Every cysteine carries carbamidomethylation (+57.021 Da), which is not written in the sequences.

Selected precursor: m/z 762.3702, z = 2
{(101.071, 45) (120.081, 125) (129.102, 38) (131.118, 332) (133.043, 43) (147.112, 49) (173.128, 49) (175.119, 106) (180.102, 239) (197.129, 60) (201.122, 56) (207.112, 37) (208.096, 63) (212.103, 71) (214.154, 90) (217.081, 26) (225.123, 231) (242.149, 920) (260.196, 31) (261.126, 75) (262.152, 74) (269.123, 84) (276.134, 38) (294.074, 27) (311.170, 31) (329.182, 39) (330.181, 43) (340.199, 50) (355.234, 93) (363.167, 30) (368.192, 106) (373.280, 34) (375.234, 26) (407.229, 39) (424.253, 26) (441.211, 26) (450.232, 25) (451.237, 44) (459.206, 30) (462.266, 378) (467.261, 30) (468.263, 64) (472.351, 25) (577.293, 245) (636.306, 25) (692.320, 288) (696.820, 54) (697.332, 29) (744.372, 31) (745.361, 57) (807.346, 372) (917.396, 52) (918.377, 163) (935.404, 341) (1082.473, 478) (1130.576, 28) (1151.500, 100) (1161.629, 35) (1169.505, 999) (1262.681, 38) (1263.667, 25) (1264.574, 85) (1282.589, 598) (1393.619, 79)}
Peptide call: LQLSFQDDDSISR
Confidence in the match: secure
Modifications: none; Chemical formula: C64H102N18O25; Explained intensity: 76%; Cleavages seen: 11 of 12; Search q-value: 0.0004; Precursor neutral mass: 1522.726 Da
Ions assigned: {"101.071": "imm Q", "120.081": "imm F", "173.128": "internal LS-CO", "175.119": "y1", "201.122": "internal LS", "214.154": "a2", "225.123": "b2-NH3", "242.149": "b2", "262.152": "y2", "276.134": "internal FQ", "311.170": "internal QLS-H2O", "329.182": "internal QLS", "355.234": "b3", "363.167": "internal SFQ", "375.234": "y3", "424.253": "b4-H2O", "462.266": "y4", "577.293": "y5", "692.320": "y6", "696.820": "y12-H2O²⁺", "807.346": "y7", "917.396": "y8-H2O", "918.377": "y8-NH3", "935.404": "y8", "1082.473": "y9", "1151.500": "y10-H2O", "1169.505": "y10", "1264.574": "y11-H2O", "1282.589": "y11", "1393.619": "y12-NH3"}

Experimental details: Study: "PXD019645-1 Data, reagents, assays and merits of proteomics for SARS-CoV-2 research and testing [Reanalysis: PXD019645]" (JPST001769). The protease here was trypsin. Instrument | Orbitrap Fusion Lumos.